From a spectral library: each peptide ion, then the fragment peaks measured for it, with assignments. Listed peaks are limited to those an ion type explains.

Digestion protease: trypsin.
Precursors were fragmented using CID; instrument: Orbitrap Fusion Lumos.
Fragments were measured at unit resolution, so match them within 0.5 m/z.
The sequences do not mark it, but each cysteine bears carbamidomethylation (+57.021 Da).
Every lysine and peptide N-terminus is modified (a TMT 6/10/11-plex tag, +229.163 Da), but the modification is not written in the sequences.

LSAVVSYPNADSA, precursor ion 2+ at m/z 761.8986
556.34 : 7 [y6-H2O]
574.34 : 76 [y6]
575.34 : 13 [y6 13C]
600.51 : 12 [b4]
601.48 : 2 [b4 13C]
699.58 : 28 [b5]
700.53 : 7 [b5 13C]
737.42 : 18 [y7]
738.41 : 5 [y7 13C]
753.01 : 9 [precursor-H2O 2+]
786.58 : 20 [b6]
787.59 : 6 [b6 13C]
824.42 : 26 [y8]
825.45 : 8 [y8 13C]
923.50 : 11 [y9]
924.52 : 4 [y9 13C]
931.66 : 18 [b7-H2O]
932.59 : 6 [b7-H2O 13C]
949.64 : 100 [b7]
950.60 : 34 [b7 13C]
1231.79 : 3 [b10]
1232.74 : 2 [b10 13C]
1346.76 : 1 [b11]
Assignment confidence: 0.99